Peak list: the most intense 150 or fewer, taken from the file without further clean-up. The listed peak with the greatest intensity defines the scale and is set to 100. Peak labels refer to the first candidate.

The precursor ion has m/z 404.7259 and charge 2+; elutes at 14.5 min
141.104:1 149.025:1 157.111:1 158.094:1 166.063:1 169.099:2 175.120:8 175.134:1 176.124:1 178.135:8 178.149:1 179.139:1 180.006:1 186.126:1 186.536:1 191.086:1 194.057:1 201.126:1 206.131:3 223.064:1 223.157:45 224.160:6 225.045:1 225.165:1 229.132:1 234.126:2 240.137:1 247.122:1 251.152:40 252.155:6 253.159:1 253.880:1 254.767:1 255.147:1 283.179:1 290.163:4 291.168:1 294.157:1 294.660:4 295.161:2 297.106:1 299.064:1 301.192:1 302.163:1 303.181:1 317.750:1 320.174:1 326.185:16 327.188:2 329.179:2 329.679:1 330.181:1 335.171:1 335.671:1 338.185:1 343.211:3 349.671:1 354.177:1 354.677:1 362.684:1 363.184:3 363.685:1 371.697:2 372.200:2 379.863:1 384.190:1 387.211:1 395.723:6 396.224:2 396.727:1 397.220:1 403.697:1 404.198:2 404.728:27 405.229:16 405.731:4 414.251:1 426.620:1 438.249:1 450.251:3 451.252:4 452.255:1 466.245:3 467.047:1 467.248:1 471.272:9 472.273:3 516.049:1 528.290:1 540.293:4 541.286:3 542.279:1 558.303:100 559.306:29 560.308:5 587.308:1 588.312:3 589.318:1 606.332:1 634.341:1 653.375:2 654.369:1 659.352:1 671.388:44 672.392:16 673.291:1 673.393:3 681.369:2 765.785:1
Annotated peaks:
| m/z | ion |
|---|---|
| 175.12 | y_1 +R |
| 343.21 | y_3 +PA |
| 414.25 | y_4 +A |
| 471.27 | y_5 +G |
| 558.30 | y_6 +S |
| 671.39 | y_7 +L |
| 251.15 | b_2 +HL |
| 338.19 | b_3 +S |
| 466.25 | b_5 +GA |
| 634.34 | b_7 +PA |
| 157.11 | y_1-H2O |
| 158.09 | y_1-NH3 |
| 229.13 | y_2-NH3 |
| 326.19 | y_3-NH3 |
| 397.22 | y_4-NH3 |
| 540.29 | y_6-H2O |
| 653.38 | y_7-H2O |
| 320.17 | b_3-H2O |
| 223.16 | a_2 |
| 438.25 | a_5 |
| 395.72 | precursor-H2O++ |
| 404.73 | precursor++ |
| 141.10 | int. AP-CO |
| 169.10 | int. AP |
| 201.13 | int. LS |
| 240.14 | int. APA |
| 176.12 | y_1 isotope |
| 224.16 | a_2 isotope |
| 225.17 | a_2 2nd isotope |
| 252.16 | b_2 isotope |
| 253.16 | b_2 2nd isotope |
| 327.19 | y_3-NH3 isotope |
| 396.22 | precursor-H2O++ isotope |
| 396.73 | precursor-H2O++ 2nd isotope |
| 405.23 | precursor++ isotope |
| 405.73 | precursor++ 2nd isotope |
| 467.25 | b_5 isotope |
| 472.27 | y_5 isotope |
| 559.31 | y_6 isotope |
| 560.31 | y_6 2nd isotope |
| 672.39 | y_7 isotope |
| 673.39 | y_7 2nd isotope |
Suggested sequence: HLSGAPAR
Estimated probability: 0.99
Chemical formula: C34H57N13O10; Precursor mass error: +2.6 ppm; Share of listed intensity explained: 84%; Protein match: Male-enhanced antigen 1 (MEA1, Q16626); Residues: 6-13

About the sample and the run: The sample was sourced from Homo sapiens. A COFRADIC protocol is applied to enrich ubiquitinated peptides from a native human Jurkat cell lysate and map endogenous ubiquitination sites without tagged ubiquitin or remnant antibodies. A single lysate was processed and its COFRADIC fractions were analysed separately by LC-MS/MS. Conditions of this sample: run type: fraction series; strain: Jurkat; material: cell lysate; extract: ubiquitinated peptides (COFRADIC enrichment); method: Q Exactive. enzyme=trypsin. Fragmentation mode: HCD.